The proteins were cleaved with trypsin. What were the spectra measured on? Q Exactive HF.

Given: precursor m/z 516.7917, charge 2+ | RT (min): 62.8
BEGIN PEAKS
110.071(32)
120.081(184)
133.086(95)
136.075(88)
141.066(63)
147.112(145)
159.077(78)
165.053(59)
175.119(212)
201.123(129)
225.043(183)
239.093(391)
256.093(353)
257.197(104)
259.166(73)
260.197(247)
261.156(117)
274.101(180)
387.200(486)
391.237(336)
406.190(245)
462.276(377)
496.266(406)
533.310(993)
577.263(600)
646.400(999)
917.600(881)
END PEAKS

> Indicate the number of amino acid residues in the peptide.
The peptide is 10 residues long.

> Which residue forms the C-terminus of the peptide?
K (lysine).

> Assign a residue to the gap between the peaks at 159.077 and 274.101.
The gap amounts to 115.024; the matching residue is aspartate (D) at residue mass 115.027.

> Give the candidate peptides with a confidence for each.
ASDILAAMLK
Confidence in the match: secure
Close rivals: n/a

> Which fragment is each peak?
141.066 is b2-H2O+ | 147.112 is y1+ | 159.077 is b2+ | 256.093 is b3-H2O+ | 260.197 is y2+ | 274.101 is b3+ | 391.237 is y3+ | 462.276 is y4+ | 533.310 is y5+ | 646.400 is y6+

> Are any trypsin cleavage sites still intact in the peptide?
Count: 0.

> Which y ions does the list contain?
y1, y2, y3, y4, y5 and y6.

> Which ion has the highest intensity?
What appears at m/z 646.400 is y6+, namely the last 6 residues (LAAMLK), charge 1+.